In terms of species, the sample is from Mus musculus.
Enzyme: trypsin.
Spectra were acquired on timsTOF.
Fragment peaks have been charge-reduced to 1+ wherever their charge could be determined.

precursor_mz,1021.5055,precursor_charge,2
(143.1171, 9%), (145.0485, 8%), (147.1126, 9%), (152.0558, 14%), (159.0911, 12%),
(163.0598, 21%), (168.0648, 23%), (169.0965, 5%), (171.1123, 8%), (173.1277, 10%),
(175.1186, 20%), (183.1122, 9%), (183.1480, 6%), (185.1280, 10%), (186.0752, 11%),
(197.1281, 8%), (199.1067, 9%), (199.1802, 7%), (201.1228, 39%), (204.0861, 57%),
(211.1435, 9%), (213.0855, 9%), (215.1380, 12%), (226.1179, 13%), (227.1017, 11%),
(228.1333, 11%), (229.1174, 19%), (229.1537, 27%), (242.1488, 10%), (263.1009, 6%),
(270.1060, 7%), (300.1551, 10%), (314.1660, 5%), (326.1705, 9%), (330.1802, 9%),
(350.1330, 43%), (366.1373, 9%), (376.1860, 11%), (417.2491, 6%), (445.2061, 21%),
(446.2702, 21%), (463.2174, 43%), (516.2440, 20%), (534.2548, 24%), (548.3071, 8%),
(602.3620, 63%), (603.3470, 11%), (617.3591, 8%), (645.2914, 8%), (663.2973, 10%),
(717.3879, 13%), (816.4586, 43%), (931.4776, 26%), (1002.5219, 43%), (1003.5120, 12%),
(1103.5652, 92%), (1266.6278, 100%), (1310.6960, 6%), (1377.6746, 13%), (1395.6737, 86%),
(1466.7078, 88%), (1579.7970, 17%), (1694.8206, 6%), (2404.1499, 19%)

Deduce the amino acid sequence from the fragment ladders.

The 2+ precursor ion, m/z 1021.5055, has neutral mass 2040.996 Da.

y ladder as read from the C-terminus, with water plus a proton (19.018) as the base:
y1 175.1186: +156.1008 = R
y? 446.2702: +271.1516 = a stretch of undetermined residues
y? 602.3620: +156.0918 = a gap consistent with R, or G + V
y? 717.3879: +115.0259 = D
y? 816.4586: +99.0707 = V
y? 931.4776: +115.0190 = D
y? 1002.5219: +71.0443 = A
y? 1103.5652: +101.0433 = T
y? 1266.6278: +163.0626 = Y
y? 1395.6737: +129.0459 = E
y? 1466.7078: +71.0341 = A
y? 1579.7970: +113.0892 = L/I
y? 1694.8206: +115.0236 = D
MH+ exceeds the last y ion by 347.18, corresponding to a stretch of undetermined residues

b series, read from the N-terminus, starting from a proton (1.007):
b2 201.1228: +200.1155 = a gap consistent with L/I + S, or T + V
b4 463.2174: +262.0946 = a gap consistent with D + F, or M + M

Joining the ladders at b 201.1228 and y 1694.8206: 147.07 = F

Putting the steps together: (200.1155 Da)FDLAEYTADVD(156.0918 Da)(271.1516 Da)R. This is not a full sequence. L is written for L/I.

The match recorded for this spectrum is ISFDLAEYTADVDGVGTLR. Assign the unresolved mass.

- IS: calculated 200.116, observed 200.1155
- GV: calculated 156.090, observed 156.0918
- GTL: calculated 271.153, observed 271.1516
Its calculated mass is 2041.000 Da, and the precursor gives 2040.996.

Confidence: very high
Peak assignments:
1266.6278  y12
1103.5652  y11
1466.7078  y14
1395.6737  y13
602.3620  y6
463.2174  b4
1002.5219  y10
816.4586  y8
350.1330  SFD internal
201.1228  b2
931.4776  y9
446.2702  y4
445.2061  b4-H2O
175.1186  y1
229.1174  DL internal
1579.7970  y15
717.3879  y7
215.1380  TL internal
376.1860  FDL internal
173.1277  a2
185.1280  LA internal
300.1551  DLA internal
183.1122  b2-H2O
330.1802  b3-H2O
197.1281  TL-H2O internal
263.1009  FD internal
1694.8206  y16